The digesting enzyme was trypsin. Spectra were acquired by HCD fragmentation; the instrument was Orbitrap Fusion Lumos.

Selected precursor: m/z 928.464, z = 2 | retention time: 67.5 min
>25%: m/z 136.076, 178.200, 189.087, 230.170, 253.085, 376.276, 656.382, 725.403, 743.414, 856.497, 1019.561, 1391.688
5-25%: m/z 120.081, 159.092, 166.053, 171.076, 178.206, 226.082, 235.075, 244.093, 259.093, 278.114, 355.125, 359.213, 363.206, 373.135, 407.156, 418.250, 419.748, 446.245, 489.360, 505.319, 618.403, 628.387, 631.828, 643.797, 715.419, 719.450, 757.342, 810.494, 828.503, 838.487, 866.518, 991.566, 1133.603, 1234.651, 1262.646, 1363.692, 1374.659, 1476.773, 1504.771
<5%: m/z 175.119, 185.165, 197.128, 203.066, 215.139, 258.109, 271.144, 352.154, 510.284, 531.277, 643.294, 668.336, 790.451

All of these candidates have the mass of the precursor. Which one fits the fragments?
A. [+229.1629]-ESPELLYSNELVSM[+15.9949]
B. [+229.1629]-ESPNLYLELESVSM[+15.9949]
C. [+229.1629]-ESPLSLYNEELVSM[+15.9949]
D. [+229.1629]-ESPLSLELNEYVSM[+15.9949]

Candidate C: [+229.1629]-ESPLSLYNEELVSM[+15.9949]. The matched b and y ions number 8 for A, 6 for B, 13 for C and 9 for D.

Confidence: 99%
Identified fragments: Imm-Y 136.076, y1 166.053, y2-CH4SO 189.087, internal-NE-H2O 226.082, cleaved tag 230.170, y2-H2O 235.075, internal-NE 244.093, y2 253.085, internal-EE 259.093, internal-YN 278.114, y3 352.154, internal-NEE-H2O 355.125, b1 359.213, internal-NEE 373.135, internal-YNE 407.156, a2 418.250, b2 446.245, a4 628.387, b4 656.382, a5 715.419, b5-H2O 725.403, b5 743.414, a6 828.503, b6-H2O 838.487, b6 856.497, a7 991.566, b7 1019.561, b8 1133.603, a9 1234.651, b9 1262.646, a10 1363.692, b10-NH3 1374.659, b10 1391.688, a11 1476.773, b11 1504.771